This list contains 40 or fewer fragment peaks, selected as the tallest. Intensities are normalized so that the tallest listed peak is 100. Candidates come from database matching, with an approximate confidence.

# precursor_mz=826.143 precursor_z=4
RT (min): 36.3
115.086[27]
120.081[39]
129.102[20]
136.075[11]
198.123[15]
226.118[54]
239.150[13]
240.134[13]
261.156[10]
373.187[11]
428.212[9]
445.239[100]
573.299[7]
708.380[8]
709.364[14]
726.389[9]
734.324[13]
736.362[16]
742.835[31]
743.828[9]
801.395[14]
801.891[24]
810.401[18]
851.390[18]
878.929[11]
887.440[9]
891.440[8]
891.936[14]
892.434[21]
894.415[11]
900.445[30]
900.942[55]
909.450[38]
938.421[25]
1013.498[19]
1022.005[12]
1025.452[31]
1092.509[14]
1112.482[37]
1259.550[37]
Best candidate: QKQGGVQPGKEHVMDPTPQFSSSDYQPSNK
Confidence in the match: highly likely, 90%
Mods: none; Elemental formula: C141H217N41O49S; Calculated mass: 3300.5470 Da; Intensity explained: 86%; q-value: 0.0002; Precursor neutral mass: 3300.543 Da
Explained peaks:
mz,ion
120.081,b2-H2O^2
129.102,y1-H2O
136.075,Y immonium
198.123,int(QP-CO)
226.118,int(QP)
239.150,b2-H2O
240.134,b2-NH3
261.156,y2
373.187,int(PQF)
428.212,y4-NH3
445.239,y4
573.299,y5
708.380,b7-H2O
709.364,b7-NH3
726.389,b7
734.324,y13-NH3^2
736.362,y6
742.835,y13^2
801.395,b15-H2O^2
801.891,b15-NH3^2
810.401,b15^2
851.390,y7
900.445,b17-H2O^2
900.942,b17-NH3^2
909.450,b17^2
938.421,y8
1013.498,b19-NH3^2
1022.005,b19^2
1025.452,y9
1112.482,y10
1259.550,y11

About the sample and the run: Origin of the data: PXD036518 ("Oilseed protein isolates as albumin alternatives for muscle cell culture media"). Conditions of this sample: organism: Brassica napus; material: rapeseed protein isolate; extract: alkaline extraction, acid precipitation, soluble at pH 7.2, ultrafiltration 3 kDa. The digestion used trypsin. Measured on Orbitrap Exploris 480 (HCD).